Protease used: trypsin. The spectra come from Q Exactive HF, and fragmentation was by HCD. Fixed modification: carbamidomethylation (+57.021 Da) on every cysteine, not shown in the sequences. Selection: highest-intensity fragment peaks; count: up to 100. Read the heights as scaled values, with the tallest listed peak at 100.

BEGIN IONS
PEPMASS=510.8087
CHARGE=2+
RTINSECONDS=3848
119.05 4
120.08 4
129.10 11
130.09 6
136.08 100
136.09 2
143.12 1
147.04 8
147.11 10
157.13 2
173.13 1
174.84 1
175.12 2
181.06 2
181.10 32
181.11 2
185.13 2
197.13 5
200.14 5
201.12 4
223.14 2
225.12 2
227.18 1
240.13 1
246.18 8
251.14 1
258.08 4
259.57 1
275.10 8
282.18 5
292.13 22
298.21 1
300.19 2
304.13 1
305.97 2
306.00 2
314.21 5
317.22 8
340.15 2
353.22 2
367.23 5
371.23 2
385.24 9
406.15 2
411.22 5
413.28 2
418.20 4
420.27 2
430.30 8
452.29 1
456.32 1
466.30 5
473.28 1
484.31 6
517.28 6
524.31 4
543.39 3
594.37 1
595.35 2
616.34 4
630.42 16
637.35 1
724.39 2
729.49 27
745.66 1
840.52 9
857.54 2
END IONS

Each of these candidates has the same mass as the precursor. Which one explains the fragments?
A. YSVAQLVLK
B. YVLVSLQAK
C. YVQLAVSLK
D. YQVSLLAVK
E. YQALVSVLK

D - YQVSLLAVK. b and y ions with a match: 2 for A, 2 for B, 3 for C, 9 for D and 4 for E.

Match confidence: high
Interpreted peaks: imm(Y) 136.08 | y7 729.49 | b2 292.13 | y6 630.42 | y1-H2O 129.10 | y1 147.11 | int. SLLA 385.24 | y8-NH3 840.52 | b2-NH3 275.10 | y3 317.22 | y2 246.18 | y4 430.30 | y1-NH3 130.09 | int. SLL 314.21 | int. SL 201.12 | y5 543.39 | y4-NH3 413.28 | y8 857.54 | y8-H2O^2 420.27 | y3-NH3 300.19 | int. LA-CO 157.13 | int. LA 185.13 | int. SL-CO 173.13 | int. LLA 298.21 | int. LL 227.18